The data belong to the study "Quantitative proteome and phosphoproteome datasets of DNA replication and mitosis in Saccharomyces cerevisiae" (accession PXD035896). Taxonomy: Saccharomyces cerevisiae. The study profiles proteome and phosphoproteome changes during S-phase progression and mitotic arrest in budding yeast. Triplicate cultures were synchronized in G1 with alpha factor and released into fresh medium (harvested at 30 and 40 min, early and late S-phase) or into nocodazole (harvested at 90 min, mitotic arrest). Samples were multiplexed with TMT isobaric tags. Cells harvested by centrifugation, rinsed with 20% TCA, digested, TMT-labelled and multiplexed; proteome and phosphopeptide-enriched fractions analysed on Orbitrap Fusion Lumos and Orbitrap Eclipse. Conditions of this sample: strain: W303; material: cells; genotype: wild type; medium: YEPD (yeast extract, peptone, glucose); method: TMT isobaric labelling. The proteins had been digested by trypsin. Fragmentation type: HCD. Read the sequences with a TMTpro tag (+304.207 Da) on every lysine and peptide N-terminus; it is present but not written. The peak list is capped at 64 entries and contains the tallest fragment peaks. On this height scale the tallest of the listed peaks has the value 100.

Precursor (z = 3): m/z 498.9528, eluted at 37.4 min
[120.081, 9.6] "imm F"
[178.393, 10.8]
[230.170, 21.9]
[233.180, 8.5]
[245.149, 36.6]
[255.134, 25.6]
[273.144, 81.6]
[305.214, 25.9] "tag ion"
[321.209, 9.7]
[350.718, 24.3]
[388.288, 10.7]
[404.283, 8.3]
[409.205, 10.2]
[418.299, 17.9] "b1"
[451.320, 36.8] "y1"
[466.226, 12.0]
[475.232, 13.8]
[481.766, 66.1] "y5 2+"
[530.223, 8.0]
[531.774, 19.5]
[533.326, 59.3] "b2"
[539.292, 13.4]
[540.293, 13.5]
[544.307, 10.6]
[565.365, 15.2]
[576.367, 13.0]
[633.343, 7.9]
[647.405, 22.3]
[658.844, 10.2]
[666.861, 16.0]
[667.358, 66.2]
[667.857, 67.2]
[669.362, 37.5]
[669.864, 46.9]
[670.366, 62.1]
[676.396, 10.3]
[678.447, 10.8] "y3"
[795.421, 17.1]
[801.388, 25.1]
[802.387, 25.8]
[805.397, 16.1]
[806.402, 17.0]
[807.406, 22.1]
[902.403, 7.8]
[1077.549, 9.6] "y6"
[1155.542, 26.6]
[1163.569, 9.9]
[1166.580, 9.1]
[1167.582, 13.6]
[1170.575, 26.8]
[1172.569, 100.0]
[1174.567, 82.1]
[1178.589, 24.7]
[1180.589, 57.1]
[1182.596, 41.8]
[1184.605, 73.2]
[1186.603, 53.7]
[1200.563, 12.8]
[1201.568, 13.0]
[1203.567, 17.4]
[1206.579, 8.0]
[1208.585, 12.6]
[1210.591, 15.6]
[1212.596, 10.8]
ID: IDFDNIK plus a sodium ion in place of a proton (+21.982 Da), site not determined (low, 40%)